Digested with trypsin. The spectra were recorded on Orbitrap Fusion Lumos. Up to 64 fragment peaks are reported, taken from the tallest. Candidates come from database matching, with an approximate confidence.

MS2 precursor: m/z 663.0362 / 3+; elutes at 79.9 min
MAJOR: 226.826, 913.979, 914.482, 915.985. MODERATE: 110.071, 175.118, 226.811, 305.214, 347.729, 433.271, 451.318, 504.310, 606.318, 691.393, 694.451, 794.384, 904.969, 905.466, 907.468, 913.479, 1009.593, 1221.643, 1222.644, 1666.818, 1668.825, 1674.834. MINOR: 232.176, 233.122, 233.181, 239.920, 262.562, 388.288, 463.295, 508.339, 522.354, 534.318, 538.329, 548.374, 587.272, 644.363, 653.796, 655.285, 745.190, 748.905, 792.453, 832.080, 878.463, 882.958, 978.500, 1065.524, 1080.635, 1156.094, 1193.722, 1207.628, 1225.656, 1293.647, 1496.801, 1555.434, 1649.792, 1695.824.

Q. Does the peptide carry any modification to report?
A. Yes, specifically a TMTpro tag on the N-terminus and a TMTpro tag on K11.

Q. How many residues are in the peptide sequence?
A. Peptide length = 12 residues.

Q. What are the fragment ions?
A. [(175.118, "y1"), (305.214, "cleaved tag"), (347.729, "y3++"), (463.295, "a1"), (606.318, "b2"), (691.393, "y10++"), (694.451, "y3"), (748.905, "y11++"), (792.453, "y4-NH3"), (794.384, "b4"), (907.468, "b5"), (978.500, "b6"), (1009.593, "y6"), (1065.524, "b7"), (1080.635, "y7"), (1193.722, "y8"), (1293.647, "b9"), (1496.801, "y11")]

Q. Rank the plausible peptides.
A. (tmtpro)-WDGMLASLDSK(tmtpro)R
ID confidence: 0.99

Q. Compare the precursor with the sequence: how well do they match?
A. Computed m/z 663.0357, giving +0.7 ppm error.

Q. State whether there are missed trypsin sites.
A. The missed-cleavage count is 1, with no cut after K11.

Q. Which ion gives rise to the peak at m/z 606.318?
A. The ion observed at m/z 606.318 is b2. It represents the first 2 residues (WD), charge 1+.

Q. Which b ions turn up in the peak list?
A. b2, b4, b5, b6, b7 and b9.